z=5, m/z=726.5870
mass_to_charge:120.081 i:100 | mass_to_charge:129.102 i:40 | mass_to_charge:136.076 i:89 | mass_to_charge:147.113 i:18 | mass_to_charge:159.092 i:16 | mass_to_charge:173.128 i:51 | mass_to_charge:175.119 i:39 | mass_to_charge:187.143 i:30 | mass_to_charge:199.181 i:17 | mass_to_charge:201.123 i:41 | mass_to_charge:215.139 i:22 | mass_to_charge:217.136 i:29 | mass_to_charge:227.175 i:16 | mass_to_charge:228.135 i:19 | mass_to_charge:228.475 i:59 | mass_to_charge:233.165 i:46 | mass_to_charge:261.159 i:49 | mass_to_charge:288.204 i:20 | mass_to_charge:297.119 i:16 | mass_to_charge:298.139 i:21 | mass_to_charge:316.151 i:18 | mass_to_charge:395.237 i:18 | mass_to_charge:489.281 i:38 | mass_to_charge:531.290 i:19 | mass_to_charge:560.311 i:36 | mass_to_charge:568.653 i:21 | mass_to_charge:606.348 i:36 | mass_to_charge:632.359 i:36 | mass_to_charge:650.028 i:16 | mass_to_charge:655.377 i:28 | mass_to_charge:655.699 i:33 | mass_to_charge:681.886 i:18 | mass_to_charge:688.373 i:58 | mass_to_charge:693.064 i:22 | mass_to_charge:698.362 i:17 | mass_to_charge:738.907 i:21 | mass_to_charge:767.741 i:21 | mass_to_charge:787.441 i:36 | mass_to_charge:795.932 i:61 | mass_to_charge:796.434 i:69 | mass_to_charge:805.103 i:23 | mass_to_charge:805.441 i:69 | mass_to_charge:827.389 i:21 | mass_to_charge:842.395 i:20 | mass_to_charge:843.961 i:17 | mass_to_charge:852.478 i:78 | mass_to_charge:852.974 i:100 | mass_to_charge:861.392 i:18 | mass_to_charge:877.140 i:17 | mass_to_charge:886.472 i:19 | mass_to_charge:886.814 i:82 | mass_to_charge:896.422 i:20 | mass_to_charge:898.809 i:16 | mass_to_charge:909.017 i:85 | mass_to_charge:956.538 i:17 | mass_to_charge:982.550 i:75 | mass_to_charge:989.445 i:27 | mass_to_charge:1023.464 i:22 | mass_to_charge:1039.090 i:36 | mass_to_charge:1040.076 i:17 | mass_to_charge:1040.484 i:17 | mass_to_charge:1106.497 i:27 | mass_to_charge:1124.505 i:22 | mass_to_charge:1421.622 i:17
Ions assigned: imm(F) (120.081), imm(Y) (136.076), int SI-CO (173.128), y1 (175.119), int TL-CO (187.143), int IL-CO (199.181), int SI (201.123), int TL (215.139), int IL (227.175), int LN (228.135), int LF-CO (233.165), int LF (261.159), b3-H2O (297.119), int LDS-H2O (298.139), int LDS (316.151), y6^2+ (395.237), y14^3+ (568.653), y15^3+ (606.348), y10^2+ (632.359), y16^3+ (655.377), y11^2+ (681.886), y17^3+ (693.064), y12^2+ (738.907), y13^2+ (795.932), y13^2+ isotope (796.434), b7-H2O (842.395), y14-NH3^2+ (843.961), y14^2+ (852.478), y14^2+ isotope (852.974), y15^2+ (909.017), y16^2+ (982.550), b8 (1023.464), y17^2+ (1039.090), b9-H2O (1106.497), b9 (1124.505), b12-H2O (1421.622)
Interpretation: EGQPREYYTLDSILFLLNNVHLSHPVYVRR
Estimated confidence: 0.90
Modifications: none | Elemental formula: C166H254N46O46 | Calculated monoisotopic mass: 3627.8950 Da | Matched intensity: 63% | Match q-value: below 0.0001 | Neutral mass: 3627.899 Da

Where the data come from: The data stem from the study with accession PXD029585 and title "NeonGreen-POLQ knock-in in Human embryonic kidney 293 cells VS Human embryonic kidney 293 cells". Sample species: Homo sapiens. Sample conditions: strain: HEK-293T; material: nuclear extract; extract: mNeonGreen-Trap immunoprecipitation. Protease: trypsin. Acquisition details: instrument Orbitrap Exploris 480, fragmentation HCD.